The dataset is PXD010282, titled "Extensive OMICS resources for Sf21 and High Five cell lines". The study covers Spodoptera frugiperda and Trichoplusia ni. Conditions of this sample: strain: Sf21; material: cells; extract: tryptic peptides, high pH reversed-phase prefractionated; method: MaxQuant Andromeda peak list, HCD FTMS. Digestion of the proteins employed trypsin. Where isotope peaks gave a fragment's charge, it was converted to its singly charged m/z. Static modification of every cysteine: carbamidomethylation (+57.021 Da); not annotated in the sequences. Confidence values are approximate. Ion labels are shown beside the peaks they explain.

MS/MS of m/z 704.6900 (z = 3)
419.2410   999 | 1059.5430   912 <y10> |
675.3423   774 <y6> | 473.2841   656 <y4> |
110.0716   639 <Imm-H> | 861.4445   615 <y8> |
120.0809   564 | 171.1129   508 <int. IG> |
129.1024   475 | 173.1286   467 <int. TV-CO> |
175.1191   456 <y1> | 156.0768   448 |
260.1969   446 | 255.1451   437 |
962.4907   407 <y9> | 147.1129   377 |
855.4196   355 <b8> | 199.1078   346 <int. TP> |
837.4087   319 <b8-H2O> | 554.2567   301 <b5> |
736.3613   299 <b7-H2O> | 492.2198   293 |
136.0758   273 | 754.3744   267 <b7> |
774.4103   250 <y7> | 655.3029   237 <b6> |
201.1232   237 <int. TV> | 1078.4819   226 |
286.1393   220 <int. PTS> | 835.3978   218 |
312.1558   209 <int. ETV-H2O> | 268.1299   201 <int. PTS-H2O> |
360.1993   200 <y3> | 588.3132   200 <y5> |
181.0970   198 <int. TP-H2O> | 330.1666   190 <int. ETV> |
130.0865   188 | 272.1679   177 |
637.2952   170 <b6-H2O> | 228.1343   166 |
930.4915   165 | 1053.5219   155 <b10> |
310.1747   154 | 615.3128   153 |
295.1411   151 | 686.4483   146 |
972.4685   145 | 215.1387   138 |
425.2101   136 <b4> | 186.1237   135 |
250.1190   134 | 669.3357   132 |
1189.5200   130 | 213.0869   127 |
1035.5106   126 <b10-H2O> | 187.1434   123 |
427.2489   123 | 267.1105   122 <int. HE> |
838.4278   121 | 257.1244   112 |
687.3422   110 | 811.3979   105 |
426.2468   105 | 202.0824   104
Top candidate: TSVHETVTPTPTSVSDIGQR 0.99
Modifications: none; Molecular formula: C88H146N26O34; Theoretical neutral mass: 2111.0495 Da; Mass error: -0.6 ppm; Explained intensity: 56%; Bonds covered: 14 of 19; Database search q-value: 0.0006; Stretches of unproven order: T1-H4, P9-T10, G18-Q19